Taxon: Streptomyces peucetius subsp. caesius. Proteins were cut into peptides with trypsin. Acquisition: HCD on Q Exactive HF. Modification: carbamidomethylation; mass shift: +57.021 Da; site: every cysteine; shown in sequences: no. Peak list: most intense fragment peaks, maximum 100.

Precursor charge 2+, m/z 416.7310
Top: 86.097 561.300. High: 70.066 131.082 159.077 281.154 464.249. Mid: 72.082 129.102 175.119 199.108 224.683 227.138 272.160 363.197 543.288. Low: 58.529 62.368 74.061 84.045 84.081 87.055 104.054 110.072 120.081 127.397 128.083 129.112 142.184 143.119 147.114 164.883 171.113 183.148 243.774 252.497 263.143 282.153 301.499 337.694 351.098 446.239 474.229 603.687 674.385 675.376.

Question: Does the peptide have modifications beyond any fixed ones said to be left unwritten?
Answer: The answer is no.

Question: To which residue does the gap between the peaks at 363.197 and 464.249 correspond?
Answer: The distance between the peaks is 101.052, which fits the residue mass of threonine (T), 101.048.

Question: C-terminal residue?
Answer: It is arginine (R).

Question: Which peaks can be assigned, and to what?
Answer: y1 at 175.12; y3 at 363.20; y4 at 464.25; y5 at 561.30; y5++ at 281.15; y6 at 674.39; y6++ at 337.69; b2 at 159.08; b3 at 272.16; y4-H2O at 446.24; y5-H2O at 543.29; a2 at 131.08; int. PT-CO at 171.11; int. PT at 199.11; imm P at 70.07; imm T at 74.06; imm L/I at 86.10; imm R at 129.11

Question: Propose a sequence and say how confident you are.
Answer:
  SALPTTSR (secure)

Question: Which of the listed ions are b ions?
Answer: b2 and b3.

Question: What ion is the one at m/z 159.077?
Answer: mz=159.077; ion=b2; description=the first 2 residues (SA), charge 1+

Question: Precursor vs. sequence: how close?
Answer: The error is +2.9 ppm, given a calculated m/z of 416.7298.